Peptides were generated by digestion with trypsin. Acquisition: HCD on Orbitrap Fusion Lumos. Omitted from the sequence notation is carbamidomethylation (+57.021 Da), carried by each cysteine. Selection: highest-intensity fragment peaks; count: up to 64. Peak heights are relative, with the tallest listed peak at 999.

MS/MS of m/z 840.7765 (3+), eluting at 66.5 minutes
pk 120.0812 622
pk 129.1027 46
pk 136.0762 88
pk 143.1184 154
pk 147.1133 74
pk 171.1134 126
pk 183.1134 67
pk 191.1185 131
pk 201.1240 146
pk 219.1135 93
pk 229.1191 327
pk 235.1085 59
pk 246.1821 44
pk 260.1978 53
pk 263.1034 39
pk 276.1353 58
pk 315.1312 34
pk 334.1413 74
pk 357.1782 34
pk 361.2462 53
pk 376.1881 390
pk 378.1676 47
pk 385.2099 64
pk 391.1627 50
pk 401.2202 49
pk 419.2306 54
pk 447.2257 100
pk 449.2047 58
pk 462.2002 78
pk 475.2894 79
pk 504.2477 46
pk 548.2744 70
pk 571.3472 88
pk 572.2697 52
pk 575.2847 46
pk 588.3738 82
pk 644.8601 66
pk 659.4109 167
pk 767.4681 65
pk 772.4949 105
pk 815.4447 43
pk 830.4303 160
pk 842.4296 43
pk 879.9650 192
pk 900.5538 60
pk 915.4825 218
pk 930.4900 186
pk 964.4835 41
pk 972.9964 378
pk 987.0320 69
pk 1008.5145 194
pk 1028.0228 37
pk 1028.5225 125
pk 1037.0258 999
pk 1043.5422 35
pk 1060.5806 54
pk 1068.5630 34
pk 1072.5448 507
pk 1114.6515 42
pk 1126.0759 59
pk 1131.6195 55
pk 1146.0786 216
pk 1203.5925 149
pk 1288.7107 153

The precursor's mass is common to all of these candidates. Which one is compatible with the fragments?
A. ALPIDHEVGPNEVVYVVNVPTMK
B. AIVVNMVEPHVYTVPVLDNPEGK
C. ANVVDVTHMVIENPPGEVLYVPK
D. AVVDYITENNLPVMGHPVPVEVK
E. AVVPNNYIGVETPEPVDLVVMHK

Choose D, AVVDYITENNLPVMGHPVPVEVK. b and y ions matched to peaks: 1 for A, 1 for B, 1 for C, 15 for D and 3 for E.

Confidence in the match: 0.99
Peak labels: 129.1027 y1-H2O, 136.0762 imm Y, 143.1184 a2, 147.1133 y1, 171.1134 b2, 246.1821 y2, 385.2099 b4, 548.2744 b5, 571.3472 y5, 644.8601 y12++, 767.4681 y7, 815.4447 y15++, 879.9650 y16++, 930.4900 y17++, 987.0320 y18++, 1068.5630 y19++, 1126.0759 y20++, 1288.7107 y12